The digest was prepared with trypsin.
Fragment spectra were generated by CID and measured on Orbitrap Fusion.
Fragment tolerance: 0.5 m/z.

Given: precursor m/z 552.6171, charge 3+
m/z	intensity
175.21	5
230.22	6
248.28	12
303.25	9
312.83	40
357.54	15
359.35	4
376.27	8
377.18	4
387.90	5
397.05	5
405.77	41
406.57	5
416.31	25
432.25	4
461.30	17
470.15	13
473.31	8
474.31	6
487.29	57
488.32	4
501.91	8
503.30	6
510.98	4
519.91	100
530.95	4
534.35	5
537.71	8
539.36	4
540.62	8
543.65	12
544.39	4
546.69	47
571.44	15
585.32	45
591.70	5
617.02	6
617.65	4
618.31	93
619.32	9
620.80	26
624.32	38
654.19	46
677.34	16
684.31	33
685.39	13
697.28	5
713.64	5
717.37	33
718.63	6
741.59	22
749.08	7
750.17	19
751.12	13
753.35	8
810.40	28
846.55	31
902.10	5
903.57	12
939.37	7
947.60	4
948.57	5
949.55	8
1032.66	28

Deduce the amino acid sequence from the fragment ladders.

Precursor m/z = 552.6171, charge = 3+, neutral mass = 1654.829 Da.

y ions: C-terminus first, starting mass water plus a proton (19.018):
y1 175.21: +156.19 = R
y2 303.25: +128.04 = Q
y3 416.31: +113.06 = L/I
y4 487.29: +70.98 = A
y5 624.32: +137.03 = H
y6 753.35: +129.03 = E
y7 810.40: +57.05 = G
y8 939.37: +128.97 = E
Remainder from the last y ion to MH+: 716.47 = a gap, left open

Here is the b series, read from the N-terminus and starting from a proton (1.007):
b2 432.25: +431.24 = maybe A + M, or D + S, or T + T, after taking off the terminal +229.16; order not shown
b3 503.30: +71.05 = A
b4 618.31: +115.01 = D
b5 717.37: +99.06 = V
b6 846.55: +129.18 = E
b7 903.57: +57.02 = G

The steps fix (431.24 Da)ADVEGEHALQR, where a mass stands for residues that they leave open. I and L are not distinguished.

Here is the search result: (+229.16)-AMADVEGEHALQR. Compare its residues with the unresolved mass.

431.24: (+229.16)-AM, 431.241 by calculation
Its calculated mass is 1654.830 Da, and the precursor gives 1654.829.

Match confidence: 99%
Fragment annotation:
- y_1, 175.21
- y_2, 303.25
- y_3, 416.31
- y_4, 487.29
- y_5, 624.32
- y_5++, 312.83
- y_6, 753.35
- y_7, 810.40
- y_7++, 405.77
- y_8, 939.37
- y_8++, 470.15
- y_9++, 519.91
- b_2, 432.25
- b_3, 503.30
- b_4, 618.31
- b_5, 717.37
- b_6, 846.55
- b_7, 903.57
- b_9++, 585.32
- b_10++, 620.80
- b_11++, 677.34
- b_12++, 741.59
- y_8-H2O++, 461.30
- parent-H2O+++, 546.69
- y_4 isotope, 488.32
- b_4 isotope, 619.32